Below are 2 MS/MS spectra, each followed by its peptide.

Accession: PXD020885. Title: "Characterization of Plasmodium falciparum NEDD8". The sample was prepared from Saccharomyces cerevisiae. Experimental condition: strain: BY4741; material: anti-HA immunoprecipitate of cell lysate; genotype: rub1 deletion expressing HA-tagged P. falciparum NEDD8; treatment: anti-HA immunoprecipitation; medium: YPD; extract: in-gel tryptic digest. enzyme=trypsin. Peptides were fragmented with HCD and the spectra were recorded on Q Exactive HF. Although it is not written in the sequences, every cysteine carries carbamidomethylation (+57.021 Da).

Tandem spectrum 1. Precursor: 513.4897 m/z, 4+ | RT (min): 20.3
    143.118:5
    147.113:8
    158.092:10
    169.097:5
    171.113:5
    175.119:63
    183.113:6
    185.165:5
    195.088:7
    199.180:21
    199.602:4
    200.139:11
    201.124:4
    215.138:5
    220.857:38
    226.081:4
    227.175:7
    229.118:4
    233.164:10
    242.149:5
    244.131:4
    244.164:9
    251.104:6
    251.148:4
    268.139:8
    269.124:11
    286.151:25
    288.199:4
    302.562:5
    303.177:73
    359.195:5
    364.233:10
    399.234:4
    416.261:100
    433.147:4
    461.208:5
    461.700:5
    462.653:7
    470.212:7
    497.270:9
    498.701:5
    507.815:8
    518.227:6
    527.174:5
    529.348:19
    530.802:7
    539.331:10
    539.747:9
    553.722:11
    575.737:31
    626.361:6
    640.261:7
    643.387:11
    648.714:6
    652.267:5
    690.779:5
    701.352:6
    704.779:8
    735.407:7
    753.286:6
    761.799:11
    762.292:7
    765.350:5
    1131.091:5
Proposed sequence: LIHGTSTSAEDEENIIQR + a calcium ion in place of two protons (+37.947 Da) (site open)
Chance of being right: 0.90
Measured neutral mass: 2049.930 Da
Annotation: 158.09 (y1-NH3), 175.12 (y1), 195.09 (internal HG), 199.18 (a2), 227.18 (b2), 242.15 (internal IQ), 251.15 (internal IH), 286.15 (y2-NH3), 303.18 (y2), 364.23 (b3), 399.23 (y3-NH3), 416.26 (y3), 518.23 (b10++), 529.35 (y4), 575.74 (b11++), 626.36 (y5-NH3), 640.26 (b12++), 643.39 (y5), 704.78 (b13++), 753.29 (b14-NH3++), 761.80 (b14++)

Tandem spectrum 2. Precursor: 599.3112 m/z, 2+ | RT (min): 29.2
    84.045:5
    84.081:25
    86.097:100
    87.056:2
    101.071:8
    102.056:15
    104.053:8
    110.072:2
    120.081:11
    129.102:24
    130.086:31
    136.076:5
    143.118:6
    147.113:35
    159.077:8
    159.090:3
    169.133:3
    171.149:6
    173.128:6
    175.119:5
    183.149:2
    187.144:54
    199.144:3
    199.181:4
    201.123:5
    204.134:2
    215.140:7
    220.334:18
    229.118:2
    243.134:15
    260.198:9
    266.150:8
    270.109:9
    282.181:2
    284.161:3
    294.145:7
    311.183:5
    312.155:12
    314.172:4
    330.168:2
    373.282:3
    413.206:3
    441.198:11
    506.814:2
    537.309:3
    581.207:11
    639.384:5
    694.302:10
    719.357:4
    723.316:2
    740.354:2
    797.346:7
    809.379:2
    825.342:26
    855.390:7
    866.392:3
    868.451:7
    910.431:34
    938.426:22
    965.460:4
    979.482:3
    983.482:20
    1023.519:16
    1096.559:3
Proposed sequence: TLKDTVQNEK with a sodium ion in place of a proton (+21.982 Da); the site is not settled
Chance of being right: 0.90
Measured neutral mass: 1196.608 Da
Annotation: 84.05 (imm Q-NH3), 84.08 (imm K-NH3), 86.10 (imm L/I), 87.06 (imm N), 101.07 (imm Q), 129.10 (y1-H2O), 130.09 (y1-NH3), 147.11 (y1), 187.14 (a2), 215.14 (b2), 740.35 (y6), 855.39 (y7), 965.46 (y8-H2O), 983.48 (y8), 1096.56 (y9)